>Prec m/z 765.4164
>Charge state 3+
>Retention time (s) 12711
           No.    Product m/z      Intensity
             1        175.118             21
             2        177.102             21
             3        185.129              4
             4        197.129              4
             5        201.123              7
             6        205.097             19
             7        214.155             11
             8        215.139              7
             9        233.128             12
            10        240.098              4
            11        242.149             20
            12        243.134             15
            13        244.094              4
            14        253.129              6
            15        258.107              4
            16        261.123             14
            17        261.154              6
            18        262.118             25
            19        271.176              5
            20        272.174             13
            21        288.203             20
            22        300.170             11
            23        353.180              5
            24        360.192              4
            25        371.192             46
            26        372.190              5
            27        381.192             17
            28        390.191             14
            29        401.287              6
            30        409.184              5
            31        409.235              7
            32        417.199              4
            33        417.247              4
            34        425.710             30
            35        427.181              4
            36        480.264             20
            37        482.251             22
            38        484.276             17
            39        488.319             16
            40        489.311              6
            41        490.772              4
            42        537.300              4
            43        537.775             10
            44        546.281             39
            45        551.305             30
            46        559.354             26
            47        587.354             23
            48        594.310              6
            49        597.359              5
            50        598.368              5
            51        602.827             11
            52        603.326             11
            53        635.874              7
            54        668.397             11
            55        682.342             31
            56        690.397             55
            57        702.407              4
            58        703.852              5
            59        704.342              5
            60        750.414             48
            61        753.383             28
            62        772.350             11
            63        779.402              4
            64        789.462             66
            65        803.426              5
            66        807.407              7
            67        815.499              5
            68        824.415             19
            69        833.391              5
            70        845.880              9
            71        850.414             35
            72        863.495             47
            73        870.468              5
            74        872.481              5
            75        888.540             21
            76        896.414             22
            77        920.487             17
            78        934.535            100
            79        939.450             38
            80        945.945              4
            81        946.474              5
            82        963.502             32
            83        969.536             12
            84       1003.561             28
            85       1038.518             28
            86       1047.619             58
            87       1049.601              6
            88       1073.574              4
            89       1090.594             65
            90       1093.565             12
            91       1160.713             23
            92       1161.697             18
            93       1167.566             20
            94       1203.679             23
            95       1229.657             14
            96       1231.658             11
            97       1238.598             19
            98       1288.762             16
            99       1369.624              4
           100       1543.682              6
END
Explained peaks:
175.118: y1
271.176: b2
288.203: y2
381.192: b6-H2O++
390.191: b6++
401.287: y3
417.199: b7-NH3++
425.710: b7++
482.251: b8++
488.319: y4
537.775: b9-NH3++
546.281: b9++
559.354: y5
594.310: b10-NH3++
602.827: b10++
603.326: b10++ 13C
690.397: y6
703.852: b12++
753.383: b13++
789.462: y7
833.391: b7-NH3
850.414: b7
888.540: y8
946.474: b8-NH3
963.502: b8
1003.561: y9
1073.574: y10-NH3
1090.594: y10
1203.679: y11
Potential peptides: {"[Carbamyl]-KVQHQDALQISDVVMASLLR": "99%"}
Elemental formula: C98H168N30O31S
Theoretical neutral mass: 2293.2213 Da
Intensity explained: 37%
Order not shown by the fragments: K1-V2, Q3-D6

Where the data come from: Organism: Homo sapiens. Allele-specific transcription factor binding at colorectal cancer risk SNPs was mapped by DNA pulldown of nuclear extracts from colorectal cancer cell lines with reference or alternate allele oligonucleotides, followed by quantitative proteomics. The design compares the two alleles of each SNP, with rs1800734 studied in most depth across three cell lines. Digestion enzyme: trypsin. Tandem mass spectra were obtained by HCD.